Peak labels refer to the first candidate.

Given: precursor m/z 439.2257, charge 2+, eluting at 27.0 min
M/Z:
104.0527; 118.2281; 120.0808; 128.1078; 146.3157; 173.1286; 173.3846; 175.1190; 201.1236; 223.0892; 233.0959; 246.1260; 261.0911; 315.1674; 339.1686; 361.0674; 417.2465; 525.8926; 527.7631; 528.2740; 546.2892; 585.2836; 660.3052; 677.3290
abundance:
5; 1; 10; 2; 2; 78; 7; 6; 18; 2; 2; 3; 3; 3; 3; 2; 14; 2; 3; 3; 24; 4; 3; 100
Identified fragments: 175.1190 (y1), 417.2465 (y3), 546.2892 (y4), 677.3290 (y5), 339.1686 (y5 2+), 201.1236 (b2), 528.2740 (y4-H2O), 660.3052 (y5-NH3), 173.1286 (a2), 233.0959 (internal ME-CO), 261.0911 (internal ME), 104.0527 (immonium M)
Peptide matches:
- SIMELER	98%
Modifications: none; Theoretical neutral mass: 876.4375 Da; Mass error: -0.7 ppm; Explained intensity: 86%; Cleavages seen: 4 of 6; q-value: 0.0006; Protein: L-lactate dehydrogenase [cytochrome] (lldD, A0A0D8FUI1); Position in protein: 371-377; Observed mass: 876.437 Da; Residues the ladder does not order: S1-I2, L5-E6

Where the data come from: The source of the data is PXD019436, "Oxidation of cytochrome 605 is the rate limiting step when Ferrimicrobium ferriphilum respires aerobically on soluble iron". Sample organism: Ferrimicrobium acidiphilum DSM 19497. The sample: strain: DSM 19497; material: cells. The digest was prepared with trypsin. The peptide ions were fragmented by HCD; the mass spectrometer was Orbitrap Fusion.